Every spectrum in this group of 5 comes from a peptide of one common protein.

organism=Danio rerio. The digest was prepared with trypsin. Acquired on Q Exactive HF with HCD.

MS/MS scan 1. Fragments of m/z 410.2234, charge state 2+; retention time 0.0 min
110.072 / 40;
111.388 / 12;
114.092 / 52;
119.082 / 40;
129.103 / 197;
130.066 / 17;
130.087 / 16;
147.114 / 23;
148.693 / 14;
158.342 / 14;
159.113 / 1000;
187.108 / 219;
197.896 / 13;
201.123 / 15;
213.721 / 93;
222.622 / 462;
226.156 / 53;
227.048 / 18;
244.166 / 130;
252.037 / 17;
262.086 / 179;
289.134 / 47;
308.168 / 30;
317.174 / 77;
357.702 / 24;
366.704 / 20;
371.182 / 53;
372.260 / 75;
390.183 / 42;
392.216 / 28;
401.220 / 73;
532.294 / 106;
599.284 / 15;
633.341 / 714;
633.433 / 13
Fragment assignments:
y(1)-18: 129.103
y(1)-17: 130.087
y(1): 147.114
a(2): 159.113
b(2): 187.108
internal VT: 201.123
y(2)-18: 226.156
y(2): 244.166
internal TC(cam): 262.086
internal C(cam)K: 289.134
y(5)-18^2: 308.168
y(5)^2: 317.174
y(6)-18^2: 357.702
y(6)^2: 366.704
y(3): 372.260
internal TC(cam)K: 390.183
parent-18^2: 401.220
y(4): 532.294
y(5): 633.341
Rank 1: SVTC(cam)KPK
Probability correct: 99%

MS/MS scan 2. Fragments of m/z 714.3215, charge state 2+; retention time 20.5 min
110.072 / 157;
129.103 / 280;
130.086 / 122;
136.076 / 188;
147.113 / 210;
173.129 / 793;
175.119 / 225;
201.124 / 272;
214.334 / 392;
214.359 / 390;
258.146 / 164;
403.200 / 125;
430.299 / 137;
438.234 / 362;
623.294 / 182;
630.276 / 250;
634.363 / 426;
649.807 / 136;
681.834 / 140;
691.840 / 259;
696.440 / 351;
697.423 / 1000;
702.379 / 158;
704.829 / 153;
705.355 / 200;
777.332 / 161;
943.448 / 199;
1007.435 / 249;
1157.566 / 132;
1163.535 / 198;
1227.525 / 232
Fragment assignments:
imm H: 110.072
imm Y: 136.076
a(2): 173.129
y(1): 175.119
b(2): 201.124
b(3): 258.146
b(4)-18: 403.200
y(5): 630.276
y(6): 777.332
y(8): 1007.435
y(10): 1227.525
Rank 1: TVGYTEFGNM(ox)HR
Probability correct: 99%

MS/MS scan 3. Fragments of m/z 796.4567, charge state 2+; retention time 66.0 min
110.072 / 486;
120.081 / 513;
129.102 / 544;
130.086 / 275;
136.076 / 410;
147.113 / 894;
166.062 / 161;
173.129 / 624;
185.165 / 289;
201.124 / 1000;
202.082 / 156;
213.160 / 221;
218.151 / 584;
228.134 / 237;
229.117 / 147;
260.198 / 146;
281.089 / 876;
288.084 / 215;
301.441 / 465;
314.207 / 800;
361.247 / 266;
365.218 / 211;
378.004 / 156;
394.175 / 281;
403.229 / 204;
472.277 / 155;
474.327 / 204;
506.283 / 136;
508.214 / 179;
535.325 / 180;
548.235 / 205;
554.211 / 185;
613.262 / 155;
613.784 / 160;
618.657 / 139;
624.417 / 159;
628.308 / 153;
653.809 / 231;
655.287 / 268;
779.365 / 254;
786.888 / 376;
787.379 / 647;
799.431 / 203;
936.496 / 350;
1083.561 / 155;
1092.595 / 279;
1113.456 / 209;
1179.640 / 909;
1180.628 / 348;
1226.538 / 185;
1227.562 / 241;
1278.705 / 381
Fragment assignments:
y(1)-18: 129.102
y(1)-17: 130.086
imm Y: 136.076
y(1): 147.113
a(2): 173.129
b(2): 201.124
y(2): 260.198
b(3): 314.207
y(3): 361.247
y(4): 474.327
y(9): 1092.595
y(10): 1179.640
y(11): 1278.705
Rank 1: SIIVSYNNQVITLK
Probability correct: 99%

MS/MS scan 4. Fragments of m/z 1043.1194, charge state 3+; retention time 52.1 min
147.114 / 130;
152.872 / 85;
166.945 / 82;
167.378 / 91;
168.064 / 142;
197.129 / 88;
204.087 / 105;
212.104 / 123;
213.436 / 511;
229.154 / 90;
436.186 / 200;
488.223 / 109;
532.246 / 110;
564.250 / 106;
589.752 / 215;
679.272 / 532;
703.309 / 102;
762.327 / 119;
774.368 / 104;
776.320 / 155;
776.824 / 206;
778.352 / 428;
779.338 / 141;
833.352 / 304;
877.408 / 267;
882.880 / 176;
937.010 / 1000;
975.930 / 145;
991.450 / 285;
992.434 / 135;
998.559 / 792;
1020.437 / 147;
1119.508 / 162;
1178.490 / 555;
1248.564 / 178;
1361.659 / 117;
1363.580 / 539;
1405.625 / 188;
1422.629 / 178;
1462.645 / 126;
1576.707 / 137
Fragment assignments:
y(1): 147.114
b(2): 197.129
internal PN: 212.104
y(3): 436.186
y(4): 564.250
b(10)^2: 589.752
y(5): 679.272
b(12)-17^2: 703.309
b(13)^2: 776.320
b(13)^2 M+1: 776.824
y(6): 778.352
b(14)^2: 833.352
y(7): 877.408
b(15)^2: 882.880
y(8): 991.450
y(9): 1119.508
b(10): 1178.490
y(10): 1248.564
y(11): 1363.580
b(12): 1422.629
y(12): 1462.645
y(13): 1576.707
Rank 1: VPNPTHQC(cam)EDPFENVDEQNVVDQC(cam)EK
Probability correct: 99%

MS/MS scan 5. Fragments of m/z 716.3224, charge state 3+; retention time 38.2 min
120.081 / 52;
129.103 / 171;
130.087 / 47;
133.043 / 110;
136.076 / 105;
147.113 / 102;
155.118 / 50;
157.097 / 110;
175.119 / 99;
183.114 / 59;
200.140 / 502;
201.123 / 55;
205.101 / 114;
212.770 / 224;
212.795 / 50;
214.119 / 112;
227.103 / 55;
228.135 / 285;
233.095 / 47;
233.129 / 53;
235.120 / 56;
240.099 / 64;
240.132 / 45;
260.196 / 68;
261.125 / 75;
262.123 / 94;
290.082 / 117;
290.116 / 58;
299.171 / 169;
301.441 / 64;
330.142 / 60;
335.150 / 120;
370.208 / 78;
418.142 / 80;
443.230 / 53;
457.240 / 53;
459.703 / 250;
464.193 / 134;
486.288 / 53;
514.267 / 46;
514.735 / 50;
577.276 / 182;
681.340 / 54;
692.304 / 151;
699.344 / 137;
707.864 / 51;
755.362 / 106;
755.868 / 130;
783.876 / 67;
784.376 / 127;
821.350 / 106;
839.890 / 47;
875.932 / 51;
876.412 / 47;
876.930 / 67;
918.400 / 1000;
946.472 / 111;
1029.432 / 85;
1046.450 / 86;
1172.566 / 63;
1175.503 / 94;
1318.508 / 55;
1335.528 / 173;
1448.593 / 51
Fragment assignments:
imm C(cam): 133.043
y(1): 175.119
a(2): 200.140
internal PE: 227.103
b(2): 228.135
internal C(cam)E: 290.082
b(3): 299.171
internal SGGQ: 330.142
y(2): 335.150
b(4): 370.208
internal C(cam)EQ: 418.142
b(5): 457.240
y(7)^2: 459.703
y(3): 464.193
b(6): 514.267
y(4): 577.276
b(8)-18: 681.340
y(5): 692.304
b(8): 699.344
y(6): 821.350
y(7): 918.400
y(8)-17: 1029.432
y(8): 1046.450
y(9): 1175.503
y(10)-17: 1318.508
y(10): 1335.528
Rank 1: NIAASGGQIC(cam)EQPEDIEC(cam)R
Probability correct: 99%

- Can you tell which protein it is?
  Mucin-5B (muc2.1, A0AC58IXE6).